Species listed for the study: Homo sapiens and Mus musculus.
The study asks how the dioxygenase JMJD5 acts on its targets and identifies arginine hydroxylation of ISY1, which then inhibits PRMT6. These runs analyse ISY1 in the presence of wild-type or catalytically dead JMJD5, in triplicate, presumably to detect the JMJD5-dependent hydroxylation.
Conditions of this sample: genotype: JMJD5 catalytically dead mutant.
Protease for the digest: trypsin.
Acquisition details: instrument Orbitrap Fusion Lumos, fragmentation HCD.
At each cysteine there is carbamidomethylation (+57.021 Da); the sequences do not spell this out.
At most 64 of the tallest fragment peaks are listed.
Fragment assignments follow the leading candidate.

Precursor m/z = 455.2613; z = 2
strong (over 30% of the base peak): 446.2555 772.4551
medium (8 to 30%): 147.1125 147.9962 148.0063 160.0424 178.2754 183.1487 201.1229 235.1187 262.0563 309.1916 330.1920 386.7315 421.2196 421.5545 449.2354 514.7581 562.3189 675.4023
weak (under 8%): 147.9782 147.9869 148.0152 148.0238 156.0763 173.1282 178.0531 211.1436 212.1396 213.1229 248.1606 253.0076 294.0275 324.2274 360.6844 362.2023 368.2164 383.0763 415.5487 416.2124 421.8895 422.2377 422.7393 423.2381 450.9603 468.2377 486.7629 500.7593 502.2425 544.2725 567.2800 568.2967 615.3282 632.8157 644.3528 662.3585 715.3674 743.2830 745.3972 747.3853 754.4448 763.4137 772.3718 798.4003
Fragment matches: y1 147.11 | LS-CO internal 173.13 | PL-CO internal 183.15 | LS internal 201.12 | PL internal 211.14 | b2 235.12 | y2 248.16 | PLL internal 324.23 | b3-H2O 330.19 | y4 362.20 | y8^2 386.73 | precursor-H2O^2 446.26 | y5 449.24 | y6 562.32 | b7-H2O 644.35 | b7 662.36 | y7 675.40 | b8-H2O 745.40 | y8-H2O 754.44 | b8 763.41 | y8 772.46
Putative peptide: HPLLSGGTK, probability 99%
Elemental formula: C40H68N12O12
Calculated monoisotopic mass: 908.5080 Da
Precursor mass error: +0.1 ppm
Bond coverage: 7 of 8
Source protein: ERI1 exoribonuclease 2 (ERI2, A8K979)
Protein positions: 525-533
Species: Homo sapiens
Measured neutral mass: 908.508 Da
Residues whose order the peaks leave open: none